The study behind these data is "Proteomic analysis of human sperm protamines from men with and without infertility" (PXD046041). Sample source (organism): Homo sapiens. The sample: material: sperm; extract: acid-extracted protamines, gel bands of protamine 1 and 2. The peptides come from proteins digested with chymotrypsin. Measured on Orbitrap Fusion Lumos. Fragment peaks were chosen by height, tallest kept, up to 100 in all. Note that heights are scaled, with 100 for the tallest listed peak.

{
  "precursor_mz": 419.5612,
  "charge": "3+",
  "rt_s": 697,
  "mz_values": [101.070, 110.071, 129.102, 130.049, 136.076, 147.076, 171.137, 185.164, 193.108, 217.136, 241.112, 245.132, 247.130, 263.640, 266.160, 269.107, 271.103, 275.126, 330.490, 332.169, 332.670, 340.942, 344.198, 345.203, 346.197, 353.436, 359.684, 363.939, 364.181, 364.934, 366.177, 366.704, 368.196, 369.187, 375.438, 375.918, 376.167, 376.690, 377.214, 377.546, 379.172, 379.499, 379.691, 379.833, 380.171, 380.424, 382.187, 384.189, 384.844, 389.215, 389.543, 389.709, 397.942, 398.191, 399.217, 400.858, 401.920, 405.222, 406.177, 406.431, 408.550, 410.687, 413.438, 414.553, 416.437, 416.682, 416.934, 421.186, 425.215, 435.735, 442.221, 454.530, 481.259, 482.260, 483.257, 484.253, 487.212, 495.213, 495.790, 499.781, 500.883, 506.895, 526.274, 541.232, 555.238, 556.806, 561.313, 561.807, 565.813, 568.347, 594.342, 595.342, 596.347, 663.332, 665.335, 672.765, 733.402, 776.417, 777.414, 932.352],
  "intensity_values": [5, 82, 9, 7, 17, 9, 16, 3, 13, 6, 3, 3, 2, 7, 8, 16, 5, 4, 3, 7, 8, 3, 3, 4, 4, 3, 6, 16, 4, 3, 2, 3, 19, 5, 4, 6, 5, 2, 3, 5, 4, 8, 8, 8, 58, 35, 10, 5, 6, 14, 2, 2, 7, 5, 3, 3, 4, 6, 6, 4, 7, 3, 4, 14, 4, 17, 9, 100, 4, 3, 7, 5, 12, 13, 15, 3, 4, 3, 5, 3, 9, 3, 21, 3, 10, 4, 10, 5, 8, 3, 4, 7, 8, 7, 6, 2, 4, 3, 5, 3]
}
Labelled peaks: 147.08 -> y1 +Q, 389.22 -> y4 +KGG, 526.27 -> y5 +H, 263.64 -> y5++, 663.33 -> y6 +H, 332.17 -> y6++, 776.42 -> y7 +I, 269.11 -> b2 +HM, 382.19 -> b3 +I, 481.26 -> b4 +V, 594.34 -> b5 +I, 130.05 -> y1-NH3, 364.18 -> b3-H2O, 241.11 -> a2, 344.20 -> int. MIV, 101.07 -> imm Q, 110.07 -> imm H
Candidates, best first:
  HMIVIHHKGGQ - secure, 99%
PTMs: none
Chemical formula: C55H89N19O13S
Calculated monoisotopic mass: 1255.6608 Da
Precursor mass error: +0.8 ppm
Backbone bonds with an ion: 7 of 10
Protein match: Semenogelin-2 (SEMG2, Q02383)
Location: 124-134
Protein's organism: Homo sapiens
Observed mass: 1255.662 Da
Cleavage: one end was not made by the enzyme
Order taken from the database: H1-M2, K8-G10